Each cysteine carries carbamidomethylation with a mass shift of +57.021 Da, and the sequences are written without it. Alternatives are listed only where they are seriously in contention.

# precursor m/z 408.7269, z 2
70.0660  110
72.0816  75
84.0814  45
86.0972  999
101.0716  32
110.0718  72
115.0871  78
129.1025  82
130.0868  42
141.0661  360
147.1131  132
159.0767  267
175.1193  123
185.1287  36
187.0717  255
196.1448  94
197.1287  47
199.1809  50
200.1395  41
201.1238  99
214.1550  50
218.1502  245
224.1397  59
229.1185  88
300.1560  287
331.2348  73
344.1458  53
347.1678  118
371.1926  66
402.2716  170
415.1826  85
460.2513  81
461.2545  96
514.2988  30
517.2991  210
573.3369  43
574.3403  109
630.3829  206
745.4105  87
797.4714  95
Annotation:
- y1 +K, 147.1131
- y2 +A, 218.1502
- y3 +L, 331.2348
- y4 +A, 402.2716
- y5 +D, 517.2991
- y6 +L, 630.3829
- y7 +D, 745.4105
- b2 +AD, 187.0717
- b3 +L, 300.1560
- b4 +D, 415.1826
- y1-H2O, 129.1025
- y1-NH3, 130.0868
- y2-H2O, 200.1395
- y2-NH3, 201.1238
- a2, 159.0767
- internal AL, 185.1287
- internal DL, 229.1185
- internal DLD, 344.1458
- internal DALA, 371.1926
- immonium K-NH3, 84.0814
- immonium L/I, 86.0972
What it could be: {"ADLDALAK": "near certain, 99%"}
Modifications: none
Monoisotopic mass: 815.4389 Da
Bond coverage: 7 of 7
Protein: Transaldolase (tal2, A0ABY3ZE15)
Location: 322-329
Order taken from the database: none

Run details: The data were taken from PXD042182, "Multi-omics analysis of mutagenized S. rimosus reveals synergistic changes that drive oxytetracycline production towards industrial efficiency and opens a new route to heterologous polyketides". The sample was sourced from Streptomyces rimosus subsp. rimosus. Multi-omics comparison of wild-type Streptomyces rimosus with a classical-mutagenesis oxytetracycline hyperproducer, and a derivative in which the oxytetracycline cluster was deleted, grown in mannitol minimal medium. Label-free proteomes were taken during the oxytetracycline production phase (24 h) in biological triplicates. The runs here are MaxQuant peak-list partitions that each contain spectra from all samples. The digest was prepared with trypsin. Instrument for these spectra: Q Exactive HF. Charge deconvolution was applied to those fragments whose charge was readable.